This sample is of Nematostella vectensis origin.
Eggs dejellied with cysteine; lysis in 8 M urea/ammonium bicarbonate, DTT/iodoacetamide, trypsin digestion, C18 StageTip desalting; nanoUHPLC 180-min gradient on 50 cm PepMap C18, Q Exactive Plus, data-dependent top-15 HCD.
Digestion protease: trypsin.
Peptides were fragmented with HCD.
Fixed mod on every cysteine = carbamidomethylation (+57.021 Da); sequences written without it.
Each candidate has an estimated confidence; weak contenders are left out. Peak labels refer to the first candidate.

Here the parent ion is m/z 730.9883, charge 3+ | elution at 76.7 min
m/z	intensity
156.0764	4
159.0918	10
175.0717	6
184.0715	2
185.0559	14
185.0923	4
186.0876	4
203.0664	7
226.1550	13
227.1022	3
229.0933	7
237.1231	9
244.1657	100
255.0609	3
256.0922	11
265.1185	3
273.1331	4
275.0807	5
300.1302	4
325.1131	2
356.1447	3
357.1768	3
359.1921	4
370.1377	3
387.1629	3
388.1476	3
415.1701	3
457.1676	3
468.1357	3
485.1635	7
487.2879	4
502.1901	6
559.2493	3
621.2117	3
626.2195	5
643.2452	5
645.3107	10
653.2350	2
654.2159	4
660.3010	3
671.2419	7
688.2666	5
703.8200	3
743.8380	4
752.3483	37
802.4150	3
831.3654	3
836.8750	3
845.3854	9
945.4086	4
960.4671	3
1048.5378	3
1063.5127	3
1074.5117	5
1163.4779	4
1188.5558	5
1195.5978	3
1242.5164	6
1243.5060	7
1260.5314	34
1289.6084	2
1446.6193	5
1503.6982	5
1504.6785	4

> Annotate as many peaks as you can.
244.1657,y2+ +PK
359.1921,y3+ +D
487.2879,y4+ +K
802.4150,y6+ +WE
960.4671,y8+ +SA
1074.5117,y10+ +GG
1188.5558,y11+ +N
660.3010,y12++ +M
703.8200,y13++ +S
1503.6982,y14+ +P
752.3483,y14++
845.3854,y15++ +W
203.0664,b2+ +DS
388.1476,b4+ +AN
502.1901,b5+ +N
688.2666,b6+ +W
226.1550,y2-H2O+
743.8380,y14-NH3++
836.8750,y15-NH3++
185.0559,b2-H2O+
256.0922,b3-H2O+
370.1377,b4-H2O+
485.1635,b5-NH3+
671.2419,b6-NH3+
175.0717,a2+
185.0923,int. PS
186.0876,int. AN
229.0933,int. NN
300.1302,int. ANN
387.1629,int. AWE
415.1701,int. NNW
559.2493,int. WEKD
159.0918,immonium W

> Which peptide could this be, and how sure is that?
1. DSANNWPSMNGGSAWEKDPK (prob. 0.99)